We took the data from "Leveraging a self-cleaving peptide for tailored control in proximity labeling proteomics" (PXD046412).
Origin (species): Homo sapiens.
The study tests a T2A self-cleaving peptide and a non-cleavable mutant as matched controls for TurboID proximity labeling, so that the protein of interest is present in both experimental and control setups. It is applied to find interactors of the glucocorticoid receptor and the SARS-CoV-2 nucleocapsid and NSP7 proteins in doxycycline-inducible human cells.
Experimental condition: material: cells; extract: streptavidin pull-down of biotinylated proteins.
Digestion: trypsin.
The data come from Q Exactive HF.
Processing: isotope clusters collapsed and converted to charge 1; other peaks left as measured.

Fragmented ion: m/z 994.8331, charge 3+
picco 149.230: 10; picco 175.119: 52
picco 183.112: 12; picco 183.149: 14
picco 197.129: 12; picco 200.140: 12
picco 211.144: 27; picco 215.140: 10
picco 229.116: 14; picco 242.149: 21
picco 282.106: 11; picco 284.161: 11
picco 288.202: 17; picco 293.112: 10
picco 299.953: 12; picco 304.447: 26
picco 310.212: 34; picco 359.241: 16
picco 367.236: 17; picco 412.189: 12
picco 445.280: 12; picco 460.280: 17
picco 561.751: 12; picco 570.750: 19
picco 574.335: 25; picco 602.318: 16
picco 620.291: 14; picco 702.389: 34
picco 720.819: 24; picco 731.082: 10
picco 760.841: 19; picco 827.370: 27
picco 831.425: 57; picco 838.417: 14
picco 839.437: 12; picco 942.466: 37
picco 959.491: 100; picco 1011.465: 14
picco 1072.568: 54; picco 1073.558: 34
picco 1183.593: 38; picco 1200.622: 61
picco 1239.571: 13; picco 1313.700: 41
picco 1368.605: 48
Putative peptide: ETIM[Oxidation]AHQPTDVESTLLQLQEQNTAIR
Confidence: high, 99%
PTMs: oxidation on M4
Chemical formula: C125H208N36O46S
Calculated monoisotopic mass: 2981.4764 Da
Error: +0.4 ppm
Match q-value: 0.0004
Protein: Cytospin-A (SPECC1L, Q69YQ0)
Protein positions: 229-254
Peak labels: 175.119: y1, 197.129: int(TI-H2O), 215.140: int(TI), 229.116: int(VE), 242.149: int(LQ), 288.202: y2, 359.241: y3, 460.280: y4, 561.751: b10-H2O 2+, 570.750: b10 2+, 574.335: y5, 620.291: b11 2+, 702.389: y6, 827.370: b7, 831.425: y7, 942.466: y8-NH3, 959.491: y8, 1072.568: y9, 1183.593: y10-NH3, 1200.622: y10, 1239.571: b11, 1313.700: y11, 1368.605: b12